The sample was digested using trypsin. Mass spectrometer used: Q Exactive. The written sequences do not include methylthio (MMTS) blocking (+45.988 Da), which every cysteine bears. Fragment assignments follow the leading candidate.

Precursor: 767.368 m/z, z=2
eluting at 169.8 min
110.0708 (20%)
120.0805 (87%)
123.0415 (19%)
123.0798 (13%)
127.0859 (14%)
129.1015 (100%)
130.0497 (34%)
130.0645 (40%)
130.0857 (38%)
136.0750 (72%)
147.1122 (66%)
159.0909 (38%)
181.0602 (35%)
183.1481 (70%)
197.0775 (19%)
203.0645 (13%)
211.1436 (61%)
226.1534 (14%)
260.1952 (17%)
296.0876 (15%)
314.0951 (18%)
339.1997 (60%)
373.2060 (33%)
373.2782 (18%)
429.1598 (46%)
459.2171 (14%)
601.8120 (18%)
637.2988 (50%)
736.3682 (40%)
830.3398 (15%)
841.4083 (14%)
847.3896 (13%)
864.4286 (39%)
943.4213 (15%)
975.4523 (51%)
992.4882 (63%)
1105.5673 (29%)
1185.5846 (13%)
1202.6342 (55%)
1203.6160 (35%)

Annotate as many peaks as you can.
- y1-H2O, 129.1015
- int PL-CO, 183.1481
- y1, 147.1122
- y8, 992.4882
- int PL, 211.1436
- int PLQ, 339.1997
- y10, 1202.6342
- y8-NH3, 975.4523
- y5, 637.2988
- b4, 429.1598
- y6, 736.3682
- y7, 864.4286
- y1-NH3, 130.0857
- b1, 130.0497
- y9, 1105.5673
- y10²⁺, 601.8120
- b3-H2O, 314.0951
- y3, 373.2782
- y2, 260.1952
- y10-NH3, 1185.5846
- int SD, 203.0645

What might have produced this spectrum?
1. [Acetyl]-SSDPLQQVCDLIK | very strong

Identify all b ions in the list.
b1 and b4.